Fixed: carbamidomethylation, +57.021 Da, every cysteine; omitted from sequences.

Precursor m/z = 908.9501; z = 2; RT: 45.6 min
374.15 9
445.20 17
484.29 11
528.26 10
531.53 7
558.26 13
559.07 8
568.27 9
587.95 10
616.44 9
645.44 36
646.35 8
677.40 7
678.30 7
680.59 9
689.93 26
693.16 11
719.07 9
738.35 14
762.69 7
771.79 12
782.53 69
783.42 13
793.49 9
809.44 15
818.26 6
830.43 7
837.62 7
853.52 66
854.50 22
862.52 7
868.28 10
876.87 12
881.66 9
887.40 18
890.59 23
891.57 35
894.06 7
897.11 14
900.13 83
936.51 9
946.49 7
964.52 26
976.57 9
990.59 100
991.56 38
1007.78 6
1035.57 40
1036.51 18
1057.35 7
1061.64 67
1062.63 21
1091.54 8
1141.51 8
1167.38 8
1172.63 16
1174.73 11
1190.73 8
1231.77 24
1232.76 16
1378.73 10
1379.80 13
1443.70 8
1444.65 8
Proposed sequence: GSMYFGLAHAHSLAAAGR
Assignment confidence: almost certain
Modifications: none; Elemental formula: C80H121N25O22S; Error: +1.0 ppm; Cleavages seen: 11 of 17; Measured neutral mass: 1815.886 Da; Stretches of unproven order: G1-Y4, S12-L13, G17-R18
Fragment annotation: 990.59 = y10, 900.13 = precursor-H2O 2+, 782.53 = y8, 1061.64 = y11, 853.52 = y9, 1035.57 = b10, 991.56 = y10 isotope, 645.44 = y7, 689.93 = y14 2+, 964.52 = b9, 1231.77 = y13, 854.50 = y9 isotope, 1062.63 = y11 isotope, 1036.51 = b10 isotope, 445.20 = y5, 1232.76 = y13 isotope, 1172.63 = b11, 809.44 = b8-H2O, 738.35 = b7-H2O, 783.42 = y8 isotope, 558.26 = a5 or y6, 1174.73 = y12, 1378.73 = y14, 587.95 = y12 2+, 793.49 = b16 2+, 568.27 = b5-H2O, 374.15 = y4, 936.51 = a9, 616.44 = y13 2+, 646.35 = y7 isotope, 1443.70 = b14, 1444.65 = b14 isotope, 946.49 = b9-H2O, 531.53 = y11 2+, 762.69 = y15-H2O 2+

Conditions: Biological source: Cutibacterium granulosum DSM 20700. enzyme=trypsin. Instrument = Orbitrap Fusion Lumos; fragmentation = CID. Fragment masses are of low resolution, good to about 0.5 m/z.